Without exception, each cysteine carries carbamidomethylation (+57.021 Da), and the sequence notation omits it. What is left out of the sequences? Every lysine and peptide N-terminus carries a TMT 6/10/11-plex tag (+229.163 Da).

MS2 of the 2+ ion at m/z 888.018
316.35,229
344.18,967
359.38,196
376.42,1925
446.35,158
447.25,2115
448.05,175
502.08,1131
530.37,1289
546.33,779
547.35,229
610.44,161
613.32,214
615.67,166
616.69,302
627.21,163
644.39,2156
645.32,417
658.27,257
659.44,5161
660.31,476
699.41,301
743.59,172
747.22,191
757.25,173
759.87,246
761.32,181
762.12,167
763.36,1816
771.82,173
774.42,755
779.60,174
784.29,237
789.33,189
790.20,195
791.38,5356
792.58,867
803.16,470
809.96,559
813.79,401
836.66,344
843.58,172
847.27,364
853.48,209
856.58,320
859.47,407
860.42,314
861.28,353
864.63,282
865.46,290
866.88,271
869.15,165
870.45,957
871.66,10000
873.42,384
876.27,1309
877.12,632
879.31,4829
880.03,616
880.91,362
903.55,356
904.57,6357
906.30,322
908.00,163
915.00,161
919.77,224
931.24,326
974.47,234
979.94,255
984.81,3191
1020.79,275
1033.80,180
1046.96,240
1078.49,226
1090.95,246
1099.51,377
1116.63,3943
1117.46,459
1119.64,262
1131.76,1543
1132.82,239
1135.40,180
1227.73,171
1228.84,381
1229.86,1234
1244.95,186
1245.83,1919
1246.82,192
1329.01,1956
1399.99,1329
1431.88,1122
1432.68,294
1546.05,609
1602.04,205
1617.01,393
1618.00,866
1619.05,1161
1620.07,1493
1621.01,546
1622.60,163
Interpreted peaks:
376.42 y1
447.25 y2
546.33 y3
659.44 y4
871.66 y6
984.81 y7
1131.76 y8
1245.83 y9
1431.88 y10
344.18 b1
530.37 b2
644.39 b3
791.38 b4
904.57 b5
1116.63 b7
1229.86 b8
1329.01 b9
1399.99 b10
853.48 y6-H2O
1228.84 y9-NH3
774.42 b4-NH3
1099.51 b7-NH3
316.35 a1
763.36 a4
879.31 precursor-H2O²⁺
547.35 y3+i
645.32 b3+i
660.31 y4+i
1117.46 b7+i
1132.82 y8+i
1246.82 y9+i
1432.68 y10+i
Peptide call: NWNFLPDLVAK
Assignment confidence: 0.99
Lower-ranked matches: none found
Modifications: only the fixed ones
Explained intensity: 72%
Cleavages seen: 9 of 10
Species: Paratrimastix pyriformis
Neutral mass: 1774.021 Da
Residues the ladder does not order: P6-D7

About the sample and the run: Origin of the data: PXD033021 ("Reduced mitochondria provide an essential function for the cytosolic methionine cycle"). Species: Paratrimastix pyriformis. The sample: material: cells; tmt channels: differential centrifugation subcellular fractions (LOPIT). Proteins were proteolysed with trypsin. Instrument: Orbitrap Fusion, CID. Fragment masses are of low resolution, good to about 0.5 m/z.